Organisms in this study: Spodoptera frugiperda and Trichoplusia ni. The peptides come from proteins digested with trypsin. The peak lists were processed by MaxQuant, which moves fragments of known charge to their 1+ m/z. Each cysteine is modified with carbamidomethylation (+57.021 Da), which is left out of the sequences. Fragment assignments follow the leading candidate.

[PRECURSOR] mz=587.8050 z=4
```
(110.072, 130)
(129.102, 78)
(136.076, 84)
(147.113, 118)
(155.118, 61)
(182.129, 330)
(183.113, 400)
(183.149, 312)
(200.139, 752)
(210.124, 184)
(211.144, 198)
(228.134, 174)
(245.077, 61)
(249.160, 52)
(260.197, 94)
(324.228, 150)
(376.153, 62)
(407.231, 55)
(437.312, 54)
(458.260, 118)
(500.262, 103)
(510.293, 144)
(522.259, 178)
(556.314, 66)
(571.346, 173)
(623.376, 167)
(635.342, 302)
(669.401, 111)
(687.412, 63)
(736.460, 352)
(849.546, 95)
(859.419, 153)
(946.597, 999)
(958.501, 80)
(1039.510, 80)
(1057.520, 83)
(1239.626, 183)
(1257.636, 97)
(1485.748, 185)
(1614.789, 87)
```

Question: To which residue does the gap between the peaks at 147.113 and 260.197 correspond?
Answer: That is a gap of 113.084, so it matches leucine or isoleucine (L/I) (residue mass 113.084).

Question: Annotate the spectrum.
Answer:
* 147.113 = y1
* 260.197 = y2
* 407.231 = y3
* 522.259 = y4
* 635.342 = y5
* 859.419 = b7
* 1057.520 = b9
* 1257.636 = b11
* 1485.748 = b13
* 1614.789 = b14
* 129.102 = y1-H2O
* 458.260 = y4-CH4SO
* 571.346 = y5-CH4SO
* 1039.510 = b9-H2O
* 1239.626 = b11-H2O
* 249.160 = a2
* 376.153 = int LDM(ox)
* 110.072 = Imm-H
* 136.076 = Imm-Y

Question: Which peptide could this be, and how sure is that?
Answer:
  IYNHPPHPTLSIDEVLDM(ox)LK: very strong, 98%

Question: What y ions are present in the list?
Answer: y1, y2, y3, y4 and y5.